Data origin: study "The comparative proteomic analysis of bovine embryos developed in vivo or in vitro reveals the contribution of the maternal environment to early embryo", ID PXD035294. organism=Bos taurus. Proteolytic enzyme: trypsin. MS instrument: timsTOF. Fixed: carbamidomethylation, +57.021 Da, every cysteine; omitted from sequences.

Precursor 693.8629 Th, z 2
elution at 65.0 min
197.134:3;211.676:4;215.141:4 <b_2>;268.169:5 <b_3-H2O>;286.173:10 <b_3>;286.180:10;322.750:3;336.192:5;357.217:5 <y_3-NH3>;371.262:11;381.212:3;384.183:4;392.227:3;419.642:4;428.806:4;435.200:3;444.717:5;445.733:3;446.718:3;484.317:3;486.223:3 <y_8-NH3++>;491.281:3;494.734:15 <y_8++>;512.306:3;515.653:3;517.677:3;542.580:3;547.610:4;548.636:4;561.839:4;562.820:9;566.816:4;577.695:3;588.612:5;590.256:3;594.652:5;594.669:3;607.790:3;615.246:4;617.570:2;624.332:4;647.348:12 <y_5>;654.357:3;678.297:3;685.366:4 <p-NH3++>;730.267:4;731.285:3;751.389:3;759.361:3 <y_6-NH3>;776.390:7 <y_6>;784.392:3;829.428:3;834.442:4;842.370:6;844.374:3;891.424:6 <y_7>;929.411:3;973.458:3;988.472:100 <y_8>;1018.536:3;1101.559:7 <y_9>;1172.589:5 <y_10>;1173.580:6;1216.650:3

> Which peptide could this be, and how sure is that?
LTALPDELCNLK
Probability correct: 0.99

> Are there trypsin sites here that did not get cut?
Missed cleavages: none.

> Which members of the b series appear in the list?
b2 and b3.